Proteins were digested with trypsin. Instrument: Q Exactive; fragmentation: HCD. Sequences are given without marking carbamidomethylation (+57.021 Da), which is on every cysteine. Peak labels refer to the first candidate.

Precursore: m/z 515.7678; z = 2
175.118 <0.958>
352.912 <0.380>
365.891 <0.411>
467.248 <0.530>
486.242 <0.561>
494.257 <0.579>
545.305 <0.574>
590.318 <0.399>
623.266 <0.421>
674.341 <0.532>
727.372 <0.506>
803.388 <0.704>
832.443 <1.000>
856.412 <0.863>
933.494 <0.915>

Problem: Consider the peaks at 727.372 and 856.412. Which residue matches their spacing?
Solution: Observed difference: 129.040. Matching residue: glutamate (E). Residue mass: 129.043.

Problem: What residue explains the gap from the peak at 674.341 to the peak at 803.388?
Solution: The step is 129.047; glutamate (E) has residue mass 129.043 and matches it.

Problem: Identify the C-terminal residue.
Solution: It is arginine (R).

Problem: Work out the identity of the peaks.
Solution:
175.12,y1 +R
545.31,y4 +LQE
674.34,y5 +E
803.39,y6 +E
727.37,b6
856.41,b7 +E

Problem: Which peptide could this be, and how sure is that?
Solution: AREELQER (0.99)

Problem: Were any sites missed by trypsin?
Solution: The sequence shows 1: after R2.

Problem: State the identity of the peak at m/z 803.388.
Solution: m/z: 803.388 | Ion: y6 | Description: the last 6 residues (EELQER), charge 1+

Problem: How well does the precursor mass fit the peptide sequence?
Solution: Using the theoretical m/z of 515.7674, one obtains an error of +0.7 ppm.